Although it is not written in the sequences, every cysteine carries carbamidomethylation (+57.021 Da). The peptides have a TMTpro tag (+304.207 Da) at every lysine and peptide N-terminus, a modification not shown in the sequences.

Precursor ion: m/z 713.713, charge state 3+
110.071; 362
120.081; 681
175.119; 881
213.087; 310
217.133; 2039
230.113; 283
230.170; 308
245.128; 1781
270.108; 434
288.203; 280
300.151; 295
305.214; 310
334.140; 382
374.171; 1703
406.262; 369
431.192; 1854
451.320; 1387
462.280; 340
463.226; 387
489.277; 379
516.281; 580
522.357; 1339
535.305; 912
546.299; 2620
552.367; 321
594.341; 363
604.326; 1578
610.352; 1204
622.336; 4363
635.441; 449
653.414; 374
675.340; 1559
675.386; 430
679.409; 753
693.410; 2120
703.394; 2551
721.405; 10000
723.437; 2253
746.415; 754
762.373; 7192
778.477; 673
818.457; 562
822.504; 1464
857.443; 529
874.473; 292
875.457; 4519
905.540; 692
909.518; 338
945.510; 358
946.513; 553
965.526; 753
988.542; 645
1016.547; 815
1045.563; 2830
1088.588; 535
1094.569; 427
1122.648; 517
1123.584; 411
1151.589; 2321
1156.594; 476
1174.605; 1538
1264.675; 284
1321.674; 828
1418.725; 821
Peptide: TESVPFEGLLSEGSNIR (confidence 0.99)
Mods: only the fixed ones | Molecular formula: C87[13C]7H152N22[15N]2O32 | Monoisotopic mass: 2138.1180 Da | Matched intensity: 76% | Bonds covered: 15 of 16 | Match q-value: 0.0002 | Species: Rattus norvegicus | Stretches of unproven order: S14-N15
Fragment annotation:
120.081 F immonium
175.119 y1
217.133 internal-PF-CO
245.128 internal-PF
288.203 y2
305.214 cleaved tag
334.140 internal-FEG
374.171 internal-PFE
406.262 b1
431.192 internal-PFEG
489.277 y4
535.305 b2
546.299 y5
594.341 a3
604.326 b3-H2O
622.336 b3
675.340 y6
693.410 a4
703.394 b4-H2O
721.405 b4
762.373 y7
818.457 b5
857.443 y8-H2O
875.457 y8
965.526 b6
988.542 y9
1045.563 y10
1094.569 b7
1151.589 b8
1156.594 y11-H2O
1174.605 y11
1264.675 b9
1321.674 y12
1418.725 y13

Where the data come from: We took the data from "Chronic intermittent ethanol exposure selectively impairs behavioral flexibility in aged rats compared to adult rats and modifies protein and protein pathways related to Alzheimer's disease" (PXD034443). Species sampled: Rattus norvegicus. The proteins were cleaved with trypsin. The mass spectrometer used for acquisition was Q Exactive HF.